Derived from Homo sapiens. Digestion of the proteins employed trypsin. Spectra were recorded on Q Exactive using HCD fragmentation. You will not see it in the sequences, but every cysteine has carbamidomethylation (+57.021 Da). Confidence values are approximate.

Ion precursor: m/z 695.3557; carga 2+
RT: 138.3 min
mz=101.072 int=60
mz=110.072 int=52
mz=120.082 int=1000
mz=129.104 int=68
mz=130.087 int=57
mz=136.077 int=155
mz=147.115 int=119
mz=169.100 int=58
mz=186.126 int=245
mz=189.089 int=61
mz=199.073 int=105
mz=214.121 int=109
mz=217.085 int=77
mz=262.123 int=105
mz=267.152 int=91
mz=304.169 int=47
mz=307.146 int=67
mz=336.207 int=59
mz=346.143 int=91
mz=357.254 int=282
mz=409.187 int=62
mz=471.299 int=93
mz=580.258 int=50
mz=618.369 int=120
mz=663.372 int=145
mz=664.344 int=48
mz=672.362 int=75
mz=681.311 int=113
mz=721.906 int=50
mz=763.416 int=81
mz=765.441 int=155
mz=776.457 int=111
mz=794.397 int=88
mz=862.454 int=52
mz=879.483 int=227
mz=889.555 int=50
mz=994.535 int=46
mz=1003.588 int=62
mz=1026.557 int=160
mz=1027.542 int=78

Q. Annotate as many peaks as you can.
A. imm. F (120.082); y1-H2O (129.104); y1-NH3 (130.087); y1 (147.115); a2 (189.089); b2-H2O (199.073); b2 (217.085); int(FN) (262.123); b3-H2O (346.143); y3 (357.254); y4 (471.299); y5 (618.369); y6 (765.441); y7-NH3 (862.454); y7 (879.483); y8 (1026.557)

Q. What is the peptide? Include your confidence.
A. ESFFNFFNPLK (prob. 99%)

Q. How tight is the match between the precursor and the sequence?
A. The computed m/z is 695.3455; the error is therefore +14.6 ppm.

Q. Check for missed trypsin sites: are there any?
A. The peptide contains none.

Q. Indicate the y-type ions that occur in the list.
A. y1, y3, y4, y5, y6, y7 and y8.